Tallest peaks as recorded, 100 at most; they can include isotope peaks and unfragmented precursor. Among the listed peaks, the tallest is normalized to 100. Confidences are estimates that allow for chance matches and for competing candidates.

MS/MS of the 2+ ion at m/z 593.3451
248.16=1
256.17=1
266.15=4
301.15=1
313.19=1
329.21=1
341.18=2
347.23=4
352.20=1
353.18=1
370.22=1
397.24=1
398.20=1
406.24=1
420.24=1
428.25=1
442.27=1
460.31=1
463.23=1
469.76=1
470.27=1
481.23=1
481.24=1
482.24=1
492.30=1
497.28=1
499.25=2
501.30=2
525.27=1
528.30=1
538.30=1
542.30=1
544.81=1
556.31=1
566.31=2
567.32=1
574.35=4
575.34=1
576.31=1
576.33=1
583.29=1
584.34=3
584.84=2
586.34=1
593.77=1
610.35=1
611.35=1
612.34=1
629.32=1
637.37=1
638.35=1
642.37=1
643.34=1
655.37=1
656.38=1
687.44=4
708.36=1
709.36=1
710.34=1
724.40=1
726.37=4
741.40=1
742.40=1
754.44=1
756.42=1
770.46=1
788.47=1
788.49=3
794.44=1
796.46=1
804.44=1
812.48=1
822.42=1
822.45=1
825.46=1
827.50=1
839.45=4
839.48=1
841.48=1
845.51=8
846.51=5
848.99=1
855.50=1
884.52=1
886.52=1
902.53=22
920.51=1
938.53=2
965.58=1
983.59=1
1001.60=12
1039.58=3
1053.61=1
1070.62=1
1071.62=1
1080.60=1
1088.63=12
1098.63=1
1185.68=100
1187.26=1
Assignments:
| m/z | ion |
|---|---|
| 248.16 | y2 |
| 347.23 | y3 |
| 460.31 | y4 |
| 574.35 | y5 |
| 687.44 | y6 |
| 788.49 | y7 |
| 845.51 | y8 |
| 902.53 | y9 |
| 1001.60 | y10 |
| 501.30 | y10²⁺ |
| 1088.63 | y11 |
| 544.81 | y11²⁺ |
| 341.18 | b4 |
| 398.20 | b5 |
| 499.25 | b6 |
| 612.34 | b7 |
| 726.37 | b8 |
| 839.45 | b9 |
| 938.53 | b10 |
| 1039.58 | b11 |
| 827.50 | y8-H2O |
| 884.52 | y9-H2O |
| 983.59 | y10-H2O |
| 492.30 | y10-H2O²⁺ |
| 1070.62 | y11-H2O |
| 266.15 | b3-H2O |
| 481.24 | b6-H2O |
| 708.36 | b8-H2O |
| 822.45 | b9-NH3 |
| 920.51 | b10-H2O |
| 256.17 | a3 |
| 313.19 | a4 |
| 584.34 | prec-H2O²⁺ |
| 1185.68 | prec |
| 301.15 | int(SVGG) |
| 442.27 | int(TINI) |
| 584.84 | prec-H2O²⁺+i |
| 846.51 | y8+i |
ID: PSVGGTINIVTK
Confidence: almost certain
Could also be: none in contention
Chemical formula: C52H92N14O17
Error: -0.7 ppm
Cleavages seen: 11 of 11
Neutral mass: 1184.676 Da
Peptide ends: one end was not made by the enzyme
Stretches of unproven order: none

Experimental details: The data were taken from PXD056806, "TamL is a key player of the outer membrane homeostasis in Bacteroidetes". The specimen is from Flavobacterium johnsoniae. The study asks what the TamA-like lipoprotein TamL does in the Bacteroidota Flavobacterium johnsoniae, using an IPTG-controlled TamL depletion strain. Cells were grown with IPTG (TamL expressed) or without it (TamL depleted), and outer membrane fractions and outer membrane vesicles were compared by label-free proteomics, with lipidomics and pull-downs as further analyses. Experimental condition: medium: CYE medium. Proteolysis: trypsin. Note that the instrument was timsTOF Pro.